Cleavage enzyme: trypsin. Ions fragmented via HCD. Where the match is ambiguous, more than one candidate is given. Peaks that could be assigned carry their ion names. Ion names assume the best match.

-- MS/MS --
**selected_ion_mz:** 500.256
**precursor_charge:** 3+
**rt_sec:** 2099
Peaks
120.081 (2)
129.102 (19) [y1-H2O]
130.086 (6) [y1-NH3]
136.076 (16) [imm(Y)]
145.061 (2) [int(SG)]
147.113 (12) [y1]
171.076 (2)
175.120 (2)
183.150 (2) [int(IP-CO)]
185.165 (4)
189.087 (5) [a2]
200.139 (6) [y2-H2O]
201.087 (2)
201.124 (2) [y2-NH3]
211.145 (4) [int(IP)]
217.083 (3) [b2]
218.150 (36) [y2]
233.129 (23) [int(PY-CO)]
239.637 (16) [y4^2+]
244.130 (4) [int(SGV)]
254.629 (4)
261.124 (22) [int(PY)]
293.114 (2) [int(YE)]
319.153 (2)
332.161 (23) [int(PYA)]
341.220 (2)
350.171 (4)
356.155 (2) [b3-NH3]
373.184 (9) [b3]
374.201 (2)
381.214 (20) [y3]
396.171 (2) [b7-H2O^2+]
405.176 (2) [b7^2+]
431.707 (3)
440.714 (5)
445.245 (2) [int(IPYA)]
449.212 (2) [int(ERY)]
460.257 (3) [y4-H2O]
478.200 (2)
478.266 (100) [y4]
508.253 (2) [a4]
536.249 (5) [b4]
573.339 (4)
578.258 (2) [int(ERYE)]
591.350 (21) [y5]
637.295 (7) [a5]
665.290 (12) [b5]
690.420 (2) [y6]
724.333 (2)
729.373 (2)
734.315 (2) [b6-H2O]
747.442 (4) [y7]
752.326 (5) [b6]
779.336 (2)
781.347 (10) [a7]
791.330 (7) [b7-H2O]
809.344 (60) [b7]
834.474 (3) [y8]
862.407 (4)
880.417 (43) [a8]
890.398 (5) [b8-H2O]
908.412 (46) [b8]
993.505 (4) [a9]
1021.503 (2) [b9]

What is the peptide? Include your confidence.
SERYESGVIPYAK
Reliability: near certain, 99%

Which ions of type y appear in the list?
y1, y2, y3, y4, y5, y6, y7 and y8.

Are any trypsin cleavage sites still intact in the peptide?
The enzyme failed to cut after R3, giving a count of 1.

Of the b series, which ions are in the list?
b2, b3, b4, b5, b6, b7, b8 and b9.

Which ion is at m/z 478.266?
m/z 478.266 represents y4, namely the last 4 residues (PYAK), charge 1+.